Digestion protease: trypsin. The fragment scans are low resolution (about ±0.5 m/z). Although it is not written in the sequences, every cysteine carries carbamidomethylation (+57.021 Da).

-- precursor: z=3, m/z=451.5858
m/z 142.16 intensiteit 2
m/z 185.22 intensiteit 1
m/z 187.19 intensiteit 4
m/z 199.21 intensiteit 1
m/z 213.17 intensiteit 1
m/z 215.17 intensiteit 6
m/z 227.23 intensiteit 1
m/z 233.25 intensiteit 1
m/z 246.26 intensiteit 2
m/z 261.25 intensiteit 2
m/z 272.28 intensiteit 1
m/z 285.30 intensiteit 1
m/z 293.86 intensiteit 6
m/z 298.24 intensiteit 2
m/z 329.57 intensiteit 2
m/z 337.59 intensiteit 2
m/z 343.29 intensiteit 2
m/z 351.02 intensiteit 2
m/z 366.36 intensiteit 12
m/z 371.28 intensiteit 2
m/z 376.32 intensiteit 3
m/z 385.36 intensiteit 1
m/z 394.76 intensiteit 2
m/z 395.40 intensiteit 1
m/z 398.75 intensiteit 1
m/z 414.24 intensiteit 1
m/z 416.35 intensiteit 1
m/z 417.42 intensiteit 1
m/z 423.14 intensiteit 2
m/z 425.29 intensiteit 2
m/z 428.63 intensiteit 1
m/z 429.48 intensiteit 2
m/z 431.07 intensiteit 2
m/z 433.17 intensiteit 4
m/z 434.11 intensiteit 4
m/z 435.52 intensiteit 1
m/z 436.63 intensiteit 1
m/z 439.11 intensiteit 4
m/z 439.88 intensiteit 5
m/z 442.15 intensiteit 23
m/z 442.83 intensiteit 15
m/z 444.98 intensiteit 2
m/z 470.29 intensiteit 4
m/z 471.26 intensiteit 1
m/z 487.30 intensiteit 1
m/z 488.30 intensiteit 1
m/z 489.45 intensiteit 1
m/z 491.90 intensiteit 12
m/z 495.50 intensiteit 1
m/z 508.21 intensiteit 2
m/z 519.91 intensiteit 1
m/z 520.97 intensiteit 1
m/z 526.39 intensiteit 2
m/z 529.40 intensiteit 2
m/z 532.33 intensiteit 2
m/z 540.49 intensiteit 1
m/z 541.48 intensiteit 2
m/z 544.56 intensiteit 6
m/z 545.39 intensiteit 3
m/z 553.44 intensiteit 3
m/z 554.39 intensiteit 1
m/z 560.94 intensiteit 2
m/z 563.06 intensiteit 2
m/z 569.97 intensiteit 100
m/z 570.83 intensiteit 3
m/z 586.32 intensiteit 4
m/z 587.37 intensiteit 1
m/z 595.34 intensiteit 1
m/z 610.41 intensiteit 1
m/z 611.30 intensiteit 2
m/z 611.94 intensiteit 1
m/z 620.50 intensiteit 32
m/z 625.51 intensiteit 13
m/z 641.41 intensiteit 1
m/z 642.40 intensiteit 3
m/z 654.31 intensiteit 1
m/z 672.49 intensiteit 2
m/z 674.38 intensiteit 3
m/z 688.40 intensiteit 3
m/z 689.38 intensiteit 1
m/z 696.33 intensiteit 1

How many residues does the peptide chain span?
A total of 13 residues.

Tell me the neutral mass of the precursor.
By the relation M = (m/z − 1.00728) × 3, M is 1351.736 Da.

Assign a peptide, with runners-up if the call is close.
ITGVWGGIVGTHR
Reliability: 99%

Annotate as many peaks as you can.
569.97 [y11 2+], 620.50 [y12 2+], 442.15 [b9 2+], 491.90 [y9 2+], 215.17 [b2], 187.19 [a2], 470.29 [y4], 541.48 [y10 2+], 371.28 [b4], 471.26 [y4 isotope]

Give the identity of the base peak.
The peak at m/z 569.97 is y11 2+: the last 11 residues (GVWGGIVGTHR), charge 2+.